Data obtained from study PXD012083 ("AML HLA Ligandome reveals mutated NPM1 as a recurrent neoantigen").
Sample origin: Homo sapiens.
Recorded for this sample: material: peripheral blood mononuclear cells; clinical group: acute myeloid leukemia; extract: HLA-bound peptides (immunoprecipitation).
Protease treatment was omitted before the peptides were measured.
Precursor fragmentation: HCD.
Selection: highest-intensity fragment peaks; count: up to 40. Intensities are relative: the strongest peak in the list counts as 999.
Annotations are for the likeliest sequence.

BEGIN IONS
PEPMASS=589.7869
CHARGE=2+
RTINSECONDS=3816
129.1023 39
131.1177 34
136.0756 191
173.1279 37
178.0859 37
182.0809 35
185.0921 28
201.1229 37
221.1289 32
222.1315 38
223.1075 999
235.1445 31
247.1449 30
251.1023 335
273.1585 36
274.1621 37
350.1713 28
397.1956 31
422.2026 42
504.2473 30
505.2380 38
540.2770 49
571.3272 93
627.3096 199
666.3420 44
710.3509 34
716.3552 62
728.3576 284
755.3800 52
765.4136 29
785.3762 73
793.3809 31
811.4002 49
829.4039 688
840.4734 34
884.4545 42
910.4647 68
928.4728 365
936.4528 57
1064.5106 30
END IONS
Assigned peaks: 182.0809 y1 +Y; 540.2770 y4 +TRT; 627.3096 y5 +S; 728.3576 y6 +T; 829.4039 y7 +T; 928.4728 y8 +V; 251.1023 b2 +SY; 350.1713 b3 +V; 422.2026 y3-NH3; 710.3509 y6-H2O; 811.4002 y7-H2O; 910.4647 y8-H2O; 223.1075 a2; 173.1279 internal VT-CO; 201.1229 internal VT; 136.0756 imm. Y
Sequence: SYVTTSTRTY
Match confidence: 0.99
Formula: C51H79N13O19 | Calculated monoisotopic mass: 1177.5615 Da | Mass error: -1.9 ppm | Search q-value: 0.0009 | From protein: Vimentin (VIM, P08670) | Organism: Homo sapiens | Precursor neutral mass: 1177.559 Da | Residues the ladder does not order: S1-Y2, T7-T9